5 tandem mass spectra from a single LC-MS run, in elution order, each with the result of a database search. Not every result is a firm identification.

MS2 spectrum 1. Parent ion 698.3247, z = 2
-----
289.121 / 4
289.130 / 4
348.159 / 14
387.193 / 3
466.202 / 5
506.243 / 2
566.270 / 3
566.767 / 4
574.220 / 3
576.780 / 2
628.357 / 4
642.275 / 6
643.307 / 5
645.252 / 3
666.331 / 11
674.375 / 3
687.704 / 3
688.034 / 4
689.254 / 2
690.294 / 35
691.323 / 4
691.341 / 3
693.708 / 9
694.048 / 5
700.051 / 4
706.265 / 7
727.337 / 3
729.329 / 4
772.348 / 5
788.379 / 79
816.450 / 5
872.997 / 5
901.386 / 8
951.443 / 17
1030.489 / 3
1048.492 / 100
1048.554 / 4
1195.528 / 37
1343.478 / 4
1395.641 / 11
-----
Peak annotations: [(506.243, "y4"), (691.323, "y6"), (788.379, "y7"), (951.443, "y8"), (1048.492, "y9"), (1195.528, "y10"), (348.159, "b3"), (1030.489, "y9-H2O"), (666.331, "precursor-CH4SO(2+)"), (1395.641, "precursor"), (642.275, "internal PGQTEE")]
Possible peptides: {"SIM(ox)PYPGQTEEK": "high, 99%"}

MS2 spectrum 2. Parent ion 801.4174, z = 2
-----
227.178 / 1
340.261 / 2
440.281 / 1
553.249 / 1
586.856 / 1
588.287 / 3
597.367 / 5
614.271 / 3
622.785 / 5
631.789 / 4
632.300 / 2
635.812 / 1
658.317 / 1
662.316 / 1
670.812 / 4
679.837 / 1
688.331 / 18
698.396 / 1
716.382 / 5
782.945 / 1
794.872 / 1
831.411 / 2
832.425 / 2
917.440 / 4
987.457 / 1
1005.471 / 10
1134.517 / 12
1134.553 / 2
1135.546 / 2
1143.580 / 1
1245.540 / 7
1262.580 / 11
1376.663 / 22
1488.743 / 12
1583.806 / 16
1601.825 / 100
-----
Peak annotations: [(588.287, "y4"), (716.382, "y5"), (831.411, "y6"), (1005.471, "y8"), (1134.517, "y9"), (1262.580, "y10"), (631.789, "y10(2+)"), (688.331, "y11(2+)"), (1488.743, "y12"), (227.178, "b2"), (340.261, "b3"), (597.367, "b5"), (1143.580, "b10"), (987.457, "y8-H2O"), (1245.540, "y10-NH3"), (622.785, "y10-H2O(2+)"), (1601.825, "precursor")]
Possible peptides: {"ILLQESSDKEFHR": "high, 99%"}

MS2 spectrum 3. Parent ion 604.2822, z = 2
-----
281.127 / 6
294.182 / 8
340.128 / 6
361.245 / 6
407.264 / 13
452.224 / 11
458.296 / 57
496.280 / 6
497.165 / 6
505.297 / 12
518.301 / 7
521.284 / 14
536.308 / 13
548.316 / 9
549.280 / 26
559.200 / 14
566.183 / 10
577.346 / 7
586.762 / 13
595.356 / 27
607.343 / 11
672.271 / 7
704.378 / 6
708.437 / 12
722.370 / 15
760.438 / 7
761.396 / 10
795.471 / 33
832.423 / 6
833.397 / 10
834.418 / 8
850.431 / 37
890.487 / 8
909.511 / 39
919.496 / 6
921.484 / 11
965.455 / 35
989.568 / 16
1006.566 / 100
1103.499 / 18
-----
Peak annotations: [(294.182, "y2"), (407.264, "y3"), (536.308, "y4"), (607.343, "y5"), (722.370, "y6"), (850.431, "y7"), (965.455, "y8"), (518.301, "y4-H2O"), (832.423, "y7-H2O"), (833.397, "y7-NH3"), (340.128, "b3-H2O")]
Possible peptides: {"NQDQDAELFK": "high, 99%"}

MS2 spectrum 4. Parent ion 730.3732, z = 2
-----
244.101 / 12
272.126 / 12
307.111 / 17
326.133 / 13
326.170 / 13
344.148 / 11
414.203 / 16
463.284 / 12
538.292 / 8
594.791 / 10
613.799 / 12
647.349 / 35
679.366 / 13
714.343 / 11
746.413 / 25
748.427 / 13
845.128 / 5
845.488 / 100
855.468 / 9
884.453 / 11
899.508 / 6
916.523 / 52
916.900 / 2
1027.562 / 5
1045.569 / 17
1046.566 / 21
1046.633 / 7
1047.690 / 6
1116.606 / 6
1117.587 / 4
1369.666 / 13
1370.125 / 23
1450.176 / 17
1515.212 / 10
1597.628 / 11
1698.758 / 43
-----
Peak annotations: [(647.349, "y6"), (746.413, "y7"), (845.488, "y8"), (916.523, "y9"), (1045.569, "y10"), (1116.606, "y11"), (344.148, "b3"), (714.343, "b7"), (884.453, "b9"), (899.508, "y9-NH3"), (1027.562, "y10-H2O"), (326.133, "b3-H2O"), (272.126, "internal AEA"), (1046.566, "y10 13C")]
Possible peptides: {"(ac)-AETAEAVVANLSSR": "high, 99%"}

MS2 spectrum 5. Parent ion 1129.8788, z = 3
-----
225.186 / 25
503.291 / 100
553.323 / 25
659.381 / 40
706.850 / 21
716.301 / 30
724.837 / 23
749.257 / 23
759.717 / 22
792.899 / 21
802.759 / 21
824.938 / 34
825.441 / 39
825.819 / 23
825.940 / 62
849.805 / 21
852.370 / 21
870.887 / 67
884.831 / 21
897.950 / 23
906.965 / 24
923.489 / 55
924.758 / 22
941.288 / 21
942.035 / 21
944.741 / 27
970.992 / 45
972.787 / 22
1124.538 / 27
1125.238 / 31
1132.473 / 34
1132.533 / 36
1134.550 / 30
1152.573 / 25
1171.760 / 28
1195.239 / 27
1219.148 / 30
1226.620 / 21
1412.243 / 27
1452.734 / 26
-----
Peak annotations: [(503.291, "y4"), (659.381, "y6"), (923.489, "y8"), (1452.734, "y14"), (824.938, "y16(2+)"), (897.950, "y17-NH3(2+)"), (825.441, "y16(2+) 13C"), (825.940, "y16(2+) 13C2")]
Possible peptides: {"WNEQGGNSLTDFVQYPVVQTGGSYTGVSQLR": "low, 60%"}

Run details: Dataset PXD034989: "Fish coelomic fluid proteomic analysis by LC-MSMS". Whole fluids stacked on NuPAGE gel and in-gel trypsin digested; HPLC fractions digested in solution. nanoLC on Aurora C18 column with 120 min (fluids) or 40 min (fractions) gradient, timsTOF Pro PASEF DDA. Enzyme: trypsin. Measured on timsTOF Pro.